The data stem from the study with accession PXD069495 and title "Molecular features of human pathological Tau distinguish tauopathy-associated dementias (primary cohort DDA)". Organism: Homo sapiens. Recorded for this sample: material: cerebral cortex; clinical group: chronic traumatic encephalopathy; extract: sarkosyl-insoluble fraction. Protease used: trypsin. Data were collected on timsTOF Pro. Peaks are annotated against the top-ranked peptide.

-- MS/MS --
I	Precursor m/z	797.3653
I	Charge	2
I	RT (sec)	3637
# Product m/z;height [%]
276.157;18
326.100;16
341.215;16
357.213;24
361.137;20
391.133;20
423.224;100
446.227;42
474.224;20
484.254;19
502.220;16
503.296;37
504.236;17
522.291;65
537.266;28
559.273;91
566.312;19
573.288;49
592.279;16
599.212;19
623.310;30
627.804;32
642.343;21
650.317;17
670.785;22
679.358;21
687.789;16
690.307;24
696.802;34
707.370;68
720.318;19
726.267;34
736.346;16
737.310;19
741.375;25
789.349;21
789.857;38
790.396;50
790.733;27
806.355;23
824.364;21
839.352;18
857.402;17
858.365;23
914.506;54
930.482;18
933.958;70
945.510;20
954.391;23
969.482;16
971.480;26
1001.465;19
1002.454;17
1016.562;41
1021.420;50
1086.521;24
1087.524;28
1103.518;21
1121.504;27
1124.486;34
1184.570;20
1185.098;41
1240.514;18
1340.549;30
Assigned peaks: 276.157 = y2, 361.137 = b4, 423.224 = y3, 446.227 = a5, 474.224 = b5, 502.220 = y8-H2O++, 522.291 = y4, 573.288 = b6, 707.370 = y6, 736.346 = b7, 858.365 = y7, 1021.420 = y8
Peptide call: SSGEIVYC[Trioxidation]GQVFEK
Confidence: very likely
Mods: trioxidation on C8
Elemental formula: C68H104N16O26S
Precursor error: +8.3 ppm
Share of listed intensity explained: 26%
Backbone bonds with an ion: 8 of 13
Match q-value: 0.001
Protein: Large ribosomal subunit protein eL20 (RPL18A, Q02543)
Position in protein: 57-70
Protein's organism: Homo sapiens
Measured neutral mass: 1592.716 Da
Residues the ladder does not order: S1-E4, G9-Q10, E13-K14